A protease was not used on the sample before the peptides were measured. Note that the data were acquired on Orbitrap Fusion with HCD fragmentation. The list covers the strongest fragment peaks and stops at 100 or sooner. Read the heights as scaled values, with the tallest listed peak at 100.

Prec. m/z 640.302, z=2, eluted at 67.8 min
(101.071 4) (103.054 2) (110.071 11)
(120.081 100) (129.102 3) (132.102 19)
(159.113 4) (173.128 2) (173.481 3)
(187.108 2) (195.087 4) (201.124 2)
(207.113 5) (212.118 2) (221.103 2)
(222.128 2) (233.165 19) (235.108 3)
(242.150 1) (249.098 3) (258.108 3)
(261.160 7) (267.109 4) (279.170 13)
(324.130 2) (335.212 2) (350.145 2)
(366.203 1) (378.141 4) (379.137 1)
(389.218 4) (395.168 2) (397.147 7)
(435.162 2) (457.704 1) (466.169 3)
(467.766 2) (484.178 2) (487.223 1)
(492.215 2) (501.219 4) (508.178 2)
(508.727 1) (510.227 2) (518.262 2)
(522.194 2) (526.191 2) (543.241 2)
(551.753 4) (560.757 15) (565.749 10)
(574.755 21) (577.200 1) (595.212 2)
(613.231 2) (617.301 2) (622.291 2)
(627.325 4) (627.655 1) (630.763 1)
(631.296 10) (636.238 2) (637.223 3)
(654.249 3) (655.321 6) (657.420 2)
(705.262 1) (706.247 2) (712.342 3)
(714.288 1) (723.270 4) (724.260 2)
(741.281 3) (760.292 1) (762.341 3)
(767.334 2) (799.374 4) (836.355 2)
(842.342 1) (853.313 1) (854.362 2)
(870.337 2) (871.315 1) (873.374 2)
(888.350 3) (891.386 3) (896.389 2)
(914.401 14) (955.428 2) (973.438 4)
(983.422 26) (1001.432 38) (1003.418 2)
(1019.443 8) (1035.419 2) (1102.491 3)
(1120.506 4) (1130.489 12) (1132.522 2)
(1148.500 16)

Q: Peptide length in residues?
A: Peptide length = 11 residues.

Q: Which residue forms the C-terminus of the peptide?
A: Residue: leucine or isoleucine (L/I).

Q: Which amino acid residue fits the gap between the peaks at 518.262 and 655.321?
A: The gap comes to 137.059. The residue that fits is histidine (H), residue mass 137.059.

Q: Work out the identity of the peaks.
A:
y1 +L	132.102
y2 +F	279.170
y3 +S	366.203
y7	762.341
y8 +E	891.386
y9 +Q	1019.443
y9++	510.227
y10 +L	1132.522
b2 +FL	261.160
b3 +Q	389.218
b4 +E	518.262
b5 +H	655.321
b6 +G	712.342
b7 +S	799.374
b8 +D	914.401
b8++	457.704
b9 +S	1001.432
b9++	501.219
b10 +F	1148.500
b10++	574.755
y8-H2O	873.374
b8-H2O	896.389
b9-H2O	983.422
b9-H2O++	492.215
b10-H2O	1130.489
b10-H2O++	565.749
a2	233.165
a5	627.325
a9	973.438
a10	1120.506
precursor-H2O++	631.296
int. HG	195.087
int. SF-CO	207.113
int. SF	235.108
int. LQ	242.150
int. EH-H2O	249.098
int. QE	258.108
int. EH	267.109
int. EHG	324.130
int. QEH	395.168
int. HGSD	397.147
immonium Q	101.071
immonium H	110.071
immonium F	120.081

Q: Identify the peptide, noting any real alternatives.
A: FLQEHGSDSFL 0.99